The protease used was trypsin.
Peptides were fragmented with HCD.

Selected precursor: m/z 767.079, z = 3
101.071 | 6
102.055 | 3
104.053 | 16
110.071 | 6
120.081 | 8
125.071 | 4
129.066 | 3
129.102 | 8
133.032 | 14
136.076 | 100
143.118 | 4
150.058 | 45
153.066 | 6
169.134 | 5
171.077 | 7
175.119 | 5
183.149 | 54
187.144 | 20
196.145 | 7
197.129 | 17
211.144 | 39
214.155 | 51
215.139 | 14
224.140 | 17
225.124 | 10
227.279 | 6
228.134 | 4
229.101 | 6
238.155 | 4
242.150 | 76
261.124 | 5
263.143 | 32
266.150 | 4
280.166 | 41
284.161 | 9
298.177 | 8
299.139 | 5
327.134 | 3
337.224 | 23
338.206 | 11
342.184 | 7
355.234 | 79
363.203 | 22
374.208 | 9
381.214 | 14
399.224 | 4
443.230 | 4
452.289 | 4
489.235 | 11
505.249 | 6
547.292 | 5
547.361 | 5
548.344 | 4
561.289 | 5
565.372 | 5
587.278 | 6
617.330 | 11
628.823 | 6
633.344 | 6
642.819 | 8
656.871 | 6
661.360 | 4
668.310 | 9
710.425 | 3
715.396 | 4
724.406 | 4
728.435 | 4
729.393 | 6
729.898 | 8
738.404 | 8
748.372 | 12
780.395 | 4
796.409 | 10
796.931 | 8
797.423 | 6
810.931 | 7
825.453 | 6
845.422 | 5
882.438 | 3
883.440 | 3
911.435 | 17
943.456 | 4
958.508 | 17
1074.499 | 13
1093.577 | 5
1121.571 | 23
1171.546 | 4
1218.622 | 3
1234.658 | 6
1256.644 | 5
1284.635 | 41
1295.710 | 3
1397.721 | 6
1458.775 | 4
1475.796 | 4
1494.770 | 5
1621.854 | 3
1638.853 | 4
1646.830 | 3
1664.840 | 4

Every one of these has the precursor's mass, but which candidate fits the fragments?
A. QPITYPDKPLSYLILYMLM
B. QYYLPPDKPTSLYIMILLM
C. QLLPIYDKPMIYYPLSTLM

C, sequence QLLPIYDKPMIYYPLSTLM. The matched b and y ions number 2 for A, 2 for B and 12 for C.

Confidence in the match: 99%
Peak labels: a1 = 101.071 | Imm-M = 104.053 | Imm-Y = 136.076 | y1 = 150.058 | LP-CO internal = 183.149 | TL-CO internal = 187.144 | TL-H2O internal = 197.129 | LP internal = 211.144 | a2 = 214.155 | TL internal = 215.139 | b2-H2O = 224.140 | b2-NH3 = 225.124 | PM internal = 229.101 | b2 = 242.150 | YP internal = 261.124 | y2 = 263.143 | PLS-H2O internal = 280.166 | PLS internal = 298.177 | YY-CO internal = 299.139 | YY internal = 327.134 | b3-H2O = 337.224 | b3-NH3 = 338.206 | PMI internal = 342.184 | b3 = 355.234 | PIY internal = 374.208 | PLST internal = 399.224 | b4 = 452.289 | PIYD internal = 489.235 | PMIY internal = 505.249 | b5-H2O = 547.361 | b5-NH3 = 548.344 | b5 = 565.372 | PIYDK internal = 617.330 | b11++ = 656.871 | y6 = 661.360 | PMIYY internal = 668.310 | b6-H2O = 710.425 | b6 = 728.435 | b12-H2O++ = 729.393 | b12-H2O++ isotope = 729.898 | b12++ = 738.404 | b13-H2O++ = 810.931 | b7-H2O = 825.453 | b11-NH3 = 1295.710 | b12-NH3 = 1458.775 | b12 = 1475.796 | b13 = 1638.853